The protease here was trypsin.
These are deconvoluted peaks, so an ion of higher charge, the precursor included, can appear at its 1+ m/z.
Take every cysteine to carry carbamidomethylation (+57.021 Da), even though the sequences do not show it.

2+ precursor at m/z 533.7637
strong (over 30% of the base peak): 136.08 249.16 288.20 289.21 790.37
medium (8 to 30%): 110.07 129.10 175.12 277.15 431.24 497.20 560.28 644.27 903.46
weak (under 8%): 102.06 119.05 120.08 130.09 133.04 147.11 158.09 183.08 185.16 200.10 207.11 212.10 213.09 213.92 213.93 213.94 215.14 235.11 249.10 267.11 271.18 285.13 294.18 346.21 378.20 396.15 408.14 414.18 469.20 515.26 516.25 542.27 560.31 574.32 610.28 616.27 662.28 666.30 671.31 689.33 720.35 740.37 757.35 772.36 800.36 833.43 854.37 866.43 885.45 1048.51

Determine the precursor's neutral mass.
1065.513 Da, from (m/z − 1.00728) × 2.

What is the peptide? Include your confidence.
YLTEEHFK (confident)

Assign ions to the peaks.
147.11 [y1+]; 294.18 [y2+]; 431.24 [y3+]; 560.28 [y4+]; 689.33 [y5+]; 790.37 [y6+]; 903.46 [y7+]; 277.15 [b2+]; 378.20 [b3+]; 129.10 [y1-H2O+]; 130.09 [y1-NH3+]; 542.27 [y4-H2O+]; 671.31 [y5-H2O+]; 772.36 [y6-H2O+]; 885.45 [y7-H2O+]; 249.16 [a2+]; 215.14 [int. LT]; 249.10 [int. EH-H2O]; 267.11 [int. EH]; 285.13 [int. HF]; 396.15 [int. EEH]; 414.18 [int. EHF]; 497.20 [int. TEEH]; 102.06 [imm(E)]; 110.07 [imm(H)]; 120.08 [imm(F)]; 136.08 [imm(Y)]